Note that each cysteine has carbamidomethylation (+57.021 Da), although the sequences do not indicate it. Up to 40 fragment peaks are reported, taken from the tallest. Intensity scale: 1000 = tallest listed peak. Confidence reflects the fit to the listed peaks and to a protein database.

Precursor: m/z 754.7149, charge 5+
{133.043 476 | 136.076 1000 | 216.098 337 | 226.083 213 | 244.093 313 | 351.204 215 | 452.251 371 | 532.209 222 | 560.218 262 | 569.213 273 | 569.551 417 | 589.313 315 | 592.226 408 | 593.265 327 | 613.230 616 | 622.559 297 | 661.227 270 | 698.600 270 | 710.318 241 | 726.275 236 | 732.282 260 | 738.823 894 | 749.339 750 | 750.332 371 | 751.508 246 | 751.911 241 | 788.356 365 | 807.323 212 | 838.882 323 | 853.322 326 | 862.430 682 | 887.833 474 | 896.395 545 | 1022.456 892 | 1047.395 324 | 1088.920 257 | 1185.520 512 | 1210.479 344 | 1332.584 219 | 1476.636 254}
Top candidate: NECQEIPNICSHGQCIDTVGSFYCLCHTGFK with a potassium ion in place of a proton (+37.956 Da); the site is not settled
Reliability: probable, 90%
Lower-ranked matches: -
Source protein: Fibrillin-1 (FBN1, P35555); Location: 1851-1881
Peaks accounted for: 351.204 is y3, 452.251 is y4, 589.313 is y5, 749.339 is y6, 862.430 is y7, 1022.456 is y8, 1185.520 is y9, 593.265 is y9 2+, 1332.584 is y10, 710.318 is y11 2+, 1476.636 is y12, 738.823 is y12 2+, 788.356 is y13 2+, 838.882 is y14 2+, 896.395 is y15 2+, 244.093 is b2, 853.322 is b14 2+, 1047.395 is b17 2+, 226.083 is b2-H2O, 1088.920 is b18-H2O 2+, 1210.479 is b21-H2O 2+, 216.098 is a2, 133.043 is immonium C(cam), 136.076 is immonium Y

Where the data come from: The specimen is from Homo sapiens. Conditions of this sample: strain: HEK293T; material: recombinant protein purified from conditioned medium; genotype: wild type; protein: FBN1 C-terminal fragment. Peptides were produced with trypsin as the protease. The mass spectrometer used was Q Exactive, with HCD as the fragmentation method.